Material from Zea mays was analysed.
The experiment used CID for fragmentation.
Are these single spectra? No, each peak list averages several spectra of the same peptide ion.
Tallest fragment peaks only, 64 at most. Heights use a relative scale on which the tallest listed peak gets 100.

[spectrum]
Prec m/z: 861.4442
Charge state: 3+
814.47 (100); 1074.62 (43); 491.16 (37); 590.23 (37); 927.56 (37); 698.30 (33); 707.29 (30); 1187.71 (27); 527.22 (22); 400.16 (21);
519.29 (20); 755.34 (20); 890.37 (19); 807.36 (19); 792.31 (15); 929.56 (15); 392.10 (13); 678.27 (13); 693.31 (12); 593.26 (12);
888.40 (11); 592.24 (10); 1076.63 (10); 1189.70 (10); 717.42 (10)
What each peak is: 519.29 is y4 | 717.42 is y6 +VV | 814.47 is y7 +P | 927.56 is y8 +L | 1074.62 is y9 +F | 1187.71 is y10 +L | 392.10 is b3 +AC(cam)C(cam) | 491.16 is b4 +V | 590.23 is b5 +V | 890.37 is b9
Suggested sequence: AC(cam)C(cam)VVSGGVYENVLFLPVVQMLK (90%)
Elemental formula: C116H188N28O32S3 | Explained intensity: 58% | Backbone bonds with an ion: 10 of 22